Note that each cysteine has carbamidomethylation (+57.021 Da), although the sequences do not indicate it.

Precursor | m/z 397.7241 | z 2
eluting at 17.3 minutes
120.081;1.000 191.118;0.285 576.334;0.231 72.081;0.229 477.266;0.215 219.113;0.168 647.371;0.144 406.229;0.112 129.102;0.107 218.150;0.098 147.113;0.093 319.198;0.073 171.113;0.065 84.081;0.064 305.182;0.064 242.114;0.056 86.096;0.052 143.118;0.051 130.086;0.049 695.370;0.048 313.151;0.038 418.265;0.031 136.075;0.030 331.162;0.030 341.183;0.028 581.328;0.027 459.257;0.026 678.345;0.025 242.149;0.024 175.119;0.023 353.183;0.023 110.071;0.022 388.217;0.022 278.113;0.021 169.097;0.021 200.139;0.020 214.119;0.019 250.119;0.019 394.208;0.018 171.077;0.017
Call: FAVASTAK, probability 99%
Modified residues: none | Error: +0.3 ppm | Matched intensity: 84% | Bonds covered: 7 of 7 | Protein match: Succinate--CoA ligase [ADP-forming] subunit beta, mitochondrial (TGME49_309752, A0A125YHZ4) | Species: Toxoplasma gondii | Stretches of unproven order: none
Fragment matches:
120.081;1.000(imm(F)) 191.118;0.285(a(2)) 576.334;0.231(y(6)) 72.081;0.229(imm(V)) 477.266;0.215(y(5)) 219.113;0.168(b(2)) 647.371;0.144(y(7)) 406.229;0.112(y(4)) 129.102;0.107(y(1)-H2O) 218.150;0.098(y(2)) 147.113;0.093(y(1)) 319.198;0.073(y(3)) 171.113;0.065(int. AV) 84.081;0.064(imm(K-NH3)) 305.182;0.064(unassigned) 242.114;0.056(unassigned) 86.096;0.052(unassigned) 143.118;0.051(int. AV-CO) 130.086;0.049(y(1)-NH3) 695.370;0.048(unassigned) 313.151;0.038(unassigned) 418.265;0.031(unassigned) 136.075;0.030(unassigned) 331.162;0.030(int. ASTA) 341.183;0.028(unassigned) 581.328;0.027(unassigned) 459.257;0.026(y(5)-H2O) 678.345;0.025(unassigned) 242.149;0.024(int. AVA) 175.119;0.023(unassigned) 353.183;0.023(unassigned) 110.071;0.022(unassigned) 388.217;0.022(y(4)-H2O) 278.113;0.021(unassigned) 169.097;0.021(unassigned) 200.139;0.020(y(2)-H2O) 214.119;0.019(unassigned) 250.119;0.019(unassigned) 394.208;0.018(unassigned) 171.077;0.017(unassigned)

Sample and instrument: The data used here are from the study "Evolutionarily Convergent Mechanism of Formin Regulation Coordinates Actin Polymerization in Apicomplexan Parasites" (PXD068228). The sample under study is from Toxoplasma gondii ME49. The sample: strain: ME49; extract: in-gel tryptic digest. Digest: trypsin. The mass spectrometer used for acquisition was Orbitrap Eclipse.